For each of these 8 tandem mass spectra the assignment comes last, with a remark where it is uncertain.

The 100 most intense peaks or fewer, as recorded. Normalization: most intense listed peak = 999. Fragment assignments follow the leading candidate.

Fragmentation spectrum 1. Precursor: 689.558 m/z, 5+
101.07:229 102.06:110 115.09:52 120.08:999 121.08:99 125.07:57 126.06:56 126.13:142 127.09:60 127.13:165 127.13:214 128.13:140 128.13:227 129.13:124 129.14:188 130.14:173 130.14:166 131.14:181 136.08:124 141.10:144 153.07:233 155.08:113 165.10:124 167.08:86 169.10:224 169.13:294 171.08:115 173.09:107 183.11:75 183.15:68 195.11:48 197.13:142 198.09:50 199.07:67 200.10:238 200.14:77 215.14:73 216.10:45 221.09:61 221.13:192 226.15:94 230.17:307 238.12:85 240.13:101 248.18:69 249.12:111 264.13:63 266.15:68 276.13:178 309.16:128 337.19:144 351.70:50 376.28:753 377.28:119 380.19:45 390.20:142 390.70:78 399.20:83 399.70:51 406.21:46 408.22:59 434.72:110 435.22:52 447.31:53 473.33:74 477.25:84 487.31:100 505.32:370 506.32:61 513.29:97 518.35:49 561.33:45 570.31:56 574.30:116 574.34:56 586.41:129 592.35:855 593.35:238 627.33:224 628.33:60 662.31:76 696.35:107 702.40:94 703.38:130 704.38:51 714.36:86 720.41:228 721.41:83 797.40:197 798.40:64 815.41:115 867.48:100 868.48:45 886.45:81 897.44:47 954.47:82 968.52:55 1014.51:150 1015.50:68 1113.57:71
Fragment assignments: none made
Best match: no peptide assigned

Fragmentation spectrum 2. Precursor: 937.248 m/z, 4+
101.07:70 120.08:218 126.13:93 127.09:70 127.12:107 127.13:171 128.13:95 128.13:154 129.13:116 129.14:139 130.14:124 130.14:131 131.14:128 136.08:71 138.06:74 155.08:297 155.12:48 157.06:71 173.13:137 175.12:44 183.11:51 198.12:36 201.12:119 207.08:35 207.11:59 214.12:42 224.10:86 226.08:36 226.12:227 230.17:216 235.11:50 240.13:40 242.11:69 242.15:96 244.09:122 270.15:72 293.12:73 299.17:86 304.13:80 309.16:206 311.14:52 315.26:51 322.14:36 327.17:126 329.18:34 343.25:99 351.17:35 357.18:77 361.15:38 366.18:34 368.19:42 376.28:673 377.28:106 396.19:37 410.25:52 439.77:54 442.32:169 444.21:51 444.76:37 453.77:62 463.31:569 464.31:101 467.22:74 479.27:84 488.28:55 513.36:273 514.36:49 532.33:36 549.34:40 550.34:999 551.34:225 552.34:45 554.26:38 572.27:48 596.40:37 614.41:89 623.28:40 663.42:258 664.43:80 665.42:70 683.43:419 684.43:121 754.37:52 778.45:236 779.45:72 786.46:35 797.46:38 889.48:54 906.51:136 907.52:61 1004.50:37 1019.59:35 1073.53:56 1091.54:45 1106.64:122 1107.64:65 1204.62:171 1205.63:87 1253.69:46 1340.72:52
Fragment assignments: none made
Best match: unknown

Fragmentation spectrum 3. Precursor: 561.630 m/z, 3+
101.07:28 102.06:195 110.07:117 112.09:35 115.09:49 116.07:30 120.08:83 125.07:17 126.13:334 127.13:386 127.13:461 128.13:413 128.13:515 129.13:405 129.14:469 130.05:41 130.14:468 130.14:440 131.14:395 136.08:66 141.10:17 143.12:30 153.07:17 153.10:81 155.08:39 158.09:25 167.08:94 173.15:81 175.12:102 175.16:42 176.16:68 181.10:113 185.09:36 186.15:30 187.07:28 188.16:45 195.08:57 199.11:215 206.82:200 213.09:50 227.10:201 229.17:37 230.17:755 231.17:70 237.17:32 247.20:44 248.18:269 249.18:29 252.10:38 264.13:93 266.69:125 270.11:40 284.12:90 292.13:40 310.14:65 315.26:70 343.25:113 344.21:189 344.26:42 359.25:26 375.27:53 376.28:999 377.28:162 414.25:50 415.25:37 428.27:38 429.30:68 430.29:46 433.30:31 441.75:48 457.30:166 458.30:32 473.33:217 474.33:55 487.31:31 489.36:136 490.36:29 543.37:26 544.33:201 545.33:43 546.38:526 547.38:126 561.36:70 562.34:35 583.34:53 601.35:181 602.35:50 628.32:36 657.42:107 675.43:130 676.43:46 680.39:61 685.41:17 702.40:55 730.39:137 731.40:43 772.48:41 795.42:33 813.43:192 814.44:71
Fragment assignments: 376.28 y1, 489.36 y2, 546.38 y3, 675.43 y4, 772.48 y5, 344.21 b1, 457.30 b2, 544.33 b3, 601.35 b4, 730.39 b5, 359.25 y1-NH3, 657.42 y4-H2O, 583.34 b4-H2O, 813.43 b6-H3PO4, 429.30 a2, 702.40 a5, 284.12 internal-PEG, 102.06 immonium E, 230.17 intact tag, 126.13 tag reporter, 127.13 tag reporter, 127.13 tag reporter, 128.13 tag reporter, 128.13 tag reporter, 129.13 tag reporter, 129.14 tag reporter, 130.14 tag reporter, 130.14 tag reporter, 131.14 tag reporter, 231.17 intact tag isotope, 377.28 y1 isotope, 458.30 b2 isotope, 490.36 y2 isotope, 545.33 b3 isotope, 547.38 y3 isotope, 602.35 b4 isotope, 676.43 y4 isotope, 731.40 b5 isotope, 814.44 b6-H3PO4 isotope
Best match: [TMT6plex]-NISGET[Phospho]PEGIK[TMT6plex]
Conf.: high
Alternatives: nothing close
PTMs: a TMT 6/10/11-plex tag on the N-terminus, phosphorylation on T6 and a TMT 6/10/11-plex tag on K11

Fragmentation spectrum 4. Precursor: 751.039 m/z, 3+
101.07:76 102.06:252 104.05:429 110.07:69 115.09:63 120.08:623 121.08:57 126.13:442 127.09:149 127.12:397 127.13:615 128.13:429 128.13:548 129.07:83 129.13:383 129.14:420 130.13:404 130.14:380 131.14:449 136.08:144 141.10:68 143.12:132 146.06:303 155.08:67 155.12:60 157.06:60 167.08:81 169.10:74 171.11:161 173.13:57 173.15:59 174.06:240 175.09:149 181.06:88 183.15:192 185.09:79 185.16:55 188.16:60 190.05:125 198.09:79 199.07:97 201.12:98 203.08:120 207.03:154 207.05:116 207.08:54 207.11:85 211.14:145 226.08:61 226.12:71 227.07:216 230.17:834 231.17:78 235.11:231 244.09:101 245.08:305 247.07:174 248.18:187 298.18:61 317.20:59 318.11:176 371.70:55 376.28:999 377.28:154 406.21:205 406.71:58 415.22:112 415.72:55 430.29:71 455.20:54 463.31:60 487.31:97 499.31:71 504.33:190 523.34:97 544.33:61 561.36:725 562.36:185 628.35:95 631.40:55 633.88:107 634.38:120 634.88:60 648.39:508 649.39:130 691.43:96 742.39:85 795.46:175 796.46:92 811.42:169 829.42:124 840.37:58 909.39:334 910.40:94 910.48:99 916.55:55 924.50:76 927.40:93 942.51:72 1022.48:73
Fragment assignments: 376.28 y1, 504.33 y2, 561.36 y3, 648.39 y4, 795.46 y5, 910.48 y6, 317.20 b1, 430.29 b2, 840.37 b5, 927.40 b6, 487.31 y2-NH3, 544.33 y3-NH3, 499.31 b3-H3PO4, 628.35 b4-H3PO4, 742.39 b5-H3PO4, 829.42 b6-H3PO4, 909.39 b6-H2O, 942.51 b7-H3PO4, 1022.48 b7-H2O, 318.11 internal-AMD, 101.07 immonium Q, 102.06 immonium E, 104.05 immonium M, 120.08 immonium F, 230.17 intact tag, 126.13 tag reporter, 127.12 tag reporter, 127.13 tag reporter, 128.13 tag reporter, 128.13 tag reporter, 129.13 tag reporter, 129.14 tag reporter, 130.13 tag reporter, 130.14 tag reporter, 131.14 tag reporter, 121.08 immonium F isotope, 231.17 intact tag isotope, 377.28 y1 isotope, 562.36 y3 isotope, 649.39 y4 isotope, 796.46 y5 isotope, 910.40 b6-H2O isotope
Best match: [TMT6plex]-SIS[Phospho]ENSLVAMDFSGQK[TMT6plex]
Conf.: high
Alternatives: nothing close
PTMs: a TMT 6/10/11-plex tag on the N-terminus, phosphorylation on S3 and a TMT 6/10/11-plex tag on K16

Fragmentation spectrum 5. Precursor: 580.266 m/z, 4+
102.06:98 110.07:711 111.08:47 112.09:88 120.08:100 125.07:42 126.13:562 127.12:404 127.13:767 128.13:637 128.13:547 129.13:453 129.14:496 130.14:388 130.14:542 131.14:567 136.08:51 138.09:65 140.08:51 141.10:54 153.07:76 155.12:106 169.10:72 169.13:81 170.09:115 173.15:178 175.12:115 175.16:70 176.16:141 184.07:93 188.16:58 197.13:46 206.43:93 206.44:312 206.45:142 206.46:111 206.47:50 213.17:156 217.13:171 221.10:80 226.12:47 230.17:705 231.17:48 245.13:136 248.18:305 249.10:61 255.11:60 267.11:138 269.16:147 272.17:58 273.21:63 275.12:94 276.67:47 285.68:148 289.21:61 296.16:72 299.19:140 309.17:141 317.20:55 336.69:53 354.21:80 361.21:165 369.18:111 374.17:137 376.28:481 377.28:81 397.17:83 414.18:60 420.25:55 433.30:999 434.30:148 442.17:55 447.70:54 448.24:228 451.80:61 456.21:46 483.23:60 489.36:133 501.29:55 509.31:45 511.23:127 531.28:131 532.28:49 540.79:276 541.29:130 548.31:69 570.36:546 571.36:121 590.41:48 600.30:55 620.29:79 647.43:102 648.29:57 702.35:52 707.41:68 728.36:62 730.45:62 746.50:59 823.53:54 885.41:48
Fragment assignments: 376.28 y1, 433.30 y2, 570.36 y3, 285.68 y3++, 707.41 y4, 354.21 y4++, 540.79 y7++, 361.21 b1, 448.24 b2, 531.28 b3-H2O, 420.25 a2, 374.17 internal-PFE, 414.18 internal-FEH, 511.23 internal-PFEH, 648.29 internal-PFEHH, 102.06 immonium E, 110.07 immonium H, 120.08 immonium F, 230.17 intact tag, 126.13 tag reporter, 127.12 tag reporter, 127.13 tag reporter, 128.13 tag reporter, 128.13 tag reporter, 129.13 tag reporter, 129.14 tag reporter, 130.14 tag reporter, 130.14 tag reporter, 131.14 tag reporter, 111.08 immonium H isotope, 231.17 intact tag isotope, 377.28 y1 isotope, 434.30 y2 isotope, 532.28 b3-H2O isotope, 541.29 y7++ isotope, 571.36 y3 isotope
Best match: [TMT6plex]-MSTS[Phospho]QNS[Phospho]IPFEHHGK[TMT6plex]
Conf.: low
Alternatives: [TMT6plex]-MST[Phospho]SQNS[Phospho]IPFEHHGK[TMT6plex] (very low); [TMT6plex]-MST[Phospho]S[Phospho]QNSIPFEHHGK[TMT6plex] (very low)
Too few site-determining ions to place the modification firmly.

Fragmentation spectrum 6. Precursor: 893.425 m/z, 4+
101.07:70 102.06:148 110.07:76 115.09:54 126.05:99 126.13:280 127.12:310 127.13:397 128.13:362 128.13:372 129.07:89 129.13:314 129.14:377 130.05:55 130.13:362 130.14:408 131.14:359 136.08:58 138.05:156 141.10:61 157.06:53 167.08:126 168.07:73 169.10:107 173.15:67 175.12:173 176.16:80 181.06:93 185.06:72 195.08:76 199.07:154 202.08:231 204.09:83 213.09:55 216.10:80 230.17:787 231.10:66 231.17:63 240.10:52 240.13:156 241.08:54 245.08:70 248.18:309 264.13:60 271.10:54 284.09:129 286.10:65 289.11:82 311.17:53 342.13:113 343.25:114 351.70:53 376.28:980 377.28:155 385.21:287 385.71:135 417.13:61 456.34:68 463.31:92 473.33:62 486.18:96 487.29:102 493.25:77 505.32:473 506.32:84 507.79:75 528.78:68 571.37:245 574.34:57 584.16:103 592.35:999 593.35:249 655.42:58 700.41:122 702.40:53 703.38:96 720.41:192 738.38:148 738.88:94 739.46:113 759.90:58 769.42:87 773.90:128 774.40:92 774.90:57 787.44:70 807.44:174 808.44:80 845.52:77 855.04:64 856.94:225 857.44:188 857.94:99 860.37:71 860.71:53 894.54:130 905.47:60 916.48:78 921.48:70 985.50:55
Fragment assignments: none made
Best match: no peptide assigned

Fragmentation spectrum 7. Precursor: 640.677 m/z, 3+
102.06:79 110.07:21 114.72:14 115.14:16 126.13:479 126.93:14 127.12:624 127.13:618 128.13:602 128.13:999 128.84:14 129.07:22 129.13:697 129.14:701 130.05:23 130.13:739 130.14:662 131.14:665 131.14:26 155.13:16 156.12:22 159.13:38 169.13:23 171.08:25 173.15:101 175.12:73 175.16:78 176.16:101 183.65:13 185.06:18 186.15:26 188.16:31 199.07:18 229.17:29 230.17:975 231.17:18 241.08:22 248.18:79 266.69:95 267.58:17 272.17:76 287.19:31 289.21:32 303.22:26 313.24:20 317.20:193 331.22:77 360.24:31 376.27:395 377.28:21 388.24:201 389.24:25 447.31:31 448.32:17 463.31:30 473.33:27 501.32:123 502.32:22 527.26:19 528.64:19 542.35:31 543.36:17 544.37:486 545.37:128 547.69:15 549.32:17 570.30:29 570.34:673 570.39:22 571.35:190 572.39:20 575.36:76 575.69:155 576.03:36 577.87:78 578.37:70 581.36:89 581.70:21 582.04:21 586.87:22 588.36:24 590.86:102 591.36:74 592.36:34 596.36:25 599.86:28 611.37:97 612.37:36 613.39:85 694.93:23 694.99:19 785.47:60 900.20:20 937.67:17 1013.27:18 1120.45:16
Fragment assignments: 376.27 y1, 447.31 y2, 544.37 y3, 317.20 b1, 388.24 b2, 501.32 b3, 613.39 y4-H3PO4, 577.87 y7-H3PO4++, 570.34 b4-H3PO4, 289.21 a1, 360.24 a2, 473.33 a3, 542.35 internal-PSK[TMT6plex], 230.17 intact tag, 126.13 tag reporter, 127.12 tag reporter, 127.13 tag reporter, 128.13 tag reporter, 128.13 tag reporter, 129.13 tag reporter, 129.14 tag reporter, 130.13 tag reporter, 130.14 tag reporter, 131.14 tag reporter, 131.14 tag reporter, 231.17 intact tag isotope, 377.28 y1 isotope, 389.24 b2 isotope, 448.32 y2 isotope, 502.32 b3 isotope, 543.36 internal-PSK[TMT6plex] isotope, 545.37 y3 isotope, 571.35 b4-H3PO4 isotope, 578.37 y7-H3PO4++ isotope
Best match: [TMT6plex]-SALS[Phospho]PSK[TMT6plex]S[Phospho]PAK[TMT6plex]
Conf.: fairly high
Alternatives: [TMT6plex]-SALS[Phospho]PS[Phospho]K[TMT6plex]SPAK[TMT6plex] (very low)
Too few site-determining ions to place the modification firmly.
PTMs: a TMT 6/10/11-plex tag on the N-terminus, phosphorylation on S4, a TMT 6/10/11-plex tag on K7, phosphorylation on S8 and a TMT 6/10/11-plex tag on K11

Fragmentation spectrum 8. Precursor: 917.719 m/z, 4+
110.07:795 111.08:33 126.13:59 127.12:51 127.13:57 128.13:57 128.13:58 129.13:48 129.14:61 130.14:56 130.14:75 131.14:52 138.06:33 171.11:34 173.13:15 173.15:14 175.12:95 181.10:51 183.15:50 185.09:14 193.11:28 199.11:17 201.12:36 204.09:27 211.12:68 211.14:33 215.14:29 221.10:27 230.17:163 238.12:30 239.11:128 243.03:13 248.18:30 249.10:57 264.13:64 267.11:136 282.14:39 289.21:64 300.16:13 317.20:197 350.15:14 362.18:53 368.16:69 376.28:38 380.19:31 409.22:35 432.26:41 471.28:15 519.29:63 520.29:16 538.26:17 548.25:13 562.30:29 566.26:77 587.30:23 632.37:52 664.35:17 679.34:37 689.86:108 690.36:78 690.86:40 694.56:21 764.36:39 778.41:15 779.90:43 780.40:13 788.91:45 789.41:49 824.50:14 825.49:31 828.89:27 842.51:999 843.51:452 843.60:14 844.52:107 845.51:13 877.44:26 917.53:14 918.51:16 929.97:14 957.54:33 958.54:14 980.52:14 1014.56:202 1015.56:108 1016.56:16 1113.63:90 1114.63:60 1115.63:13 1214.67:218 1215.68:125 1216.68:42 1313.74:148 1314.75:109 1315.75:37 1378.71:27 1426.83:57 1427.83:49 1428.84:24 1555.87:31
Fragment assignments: none made
Best match: unassigned

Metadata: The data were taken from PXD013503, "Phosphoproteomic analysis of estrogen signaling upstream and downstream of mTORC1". Taxonomy: Homo sapiens. Recorded on Q Exactive.